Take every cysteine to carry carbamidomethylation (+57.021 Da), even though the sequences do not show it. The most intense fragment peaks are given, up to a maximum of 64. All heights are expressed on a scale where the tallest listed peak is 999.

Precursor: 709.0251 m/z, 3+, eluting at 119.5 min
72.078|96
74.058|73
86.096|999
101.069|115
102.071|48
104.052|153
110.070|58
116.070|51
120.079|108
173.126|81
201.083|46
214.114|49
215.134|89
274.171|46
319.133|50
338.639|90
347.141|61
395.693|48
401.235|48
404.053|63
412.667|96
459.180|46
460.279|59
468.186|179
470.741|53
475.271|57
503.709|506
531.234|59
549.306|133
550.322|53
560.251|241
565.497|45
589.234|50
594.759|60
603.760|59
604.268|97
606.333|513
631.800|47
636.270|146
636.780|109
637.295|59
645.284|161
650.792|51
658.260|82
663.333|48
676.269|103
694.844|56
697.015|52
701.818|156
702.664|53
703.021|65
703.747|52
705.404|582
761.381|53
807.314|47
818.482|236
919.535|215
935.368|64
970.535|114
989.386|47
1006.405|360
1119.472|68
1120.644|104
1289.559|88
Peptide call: RGEDMSMQALSTLVGNFLR (prob. 99%)
Modifications: none | Calculated monoisotopic mass: 2124.0456 Da | Error: +3.7 ppm | Intensity explained: 73% | Bonds covered: 11 of 18 | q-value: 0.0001 | Taxon: Haloferax mediterranei
Fragment ions: 86.096: imm(L/I), 705.404: y6, 606.333: y5, 503.709: b9++, 1006.405: b9, 560.251: b10++, 818.482: y7, 919.535: y8, 468.186: b8++, 645.284: b12-H2O++, 701.818: b13-H2O++, 104.052: imm(M), 549.306: y4, 101.069: imm(Q), 120.079: imm(F), 676.269: b6, 72.078: imm(V), 338.639: b6++, 1289.559: b12-H2O, 658.260: b6-H2O, 1119.472: b10, 703.021: prec-H2O+++, 935.368: b8, 594.759: b11-H2O++, 460.279: y8++, 603.760: b11++, 589.234: b5, 401.235: y7-NH3++, 807.314: b7, 989.386: b9-NH3, 459.180: b8-H2O++

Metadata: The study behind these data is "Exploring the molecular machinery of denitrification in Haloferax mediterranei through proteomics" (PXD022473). The material is from Haloferax mediterranei ATCC 33500. Recorded for this sample: strain: R-4 (ATCC 33500); material: membrane fraction (detergent micelles); genotype: wild type; treatment: anaerobic with 50 mM nitrate (denitrifying); time: 6 days anaerobic incubation; medium: 20% salt water with 0.5% yeast extract; extract: Triton X-100 solubilised membrane proteins; method: reversed-phase peptide LC, positive ESI QTOF, Auto MS/MS. The sample was digested using trypsin. Fragmentation | CID.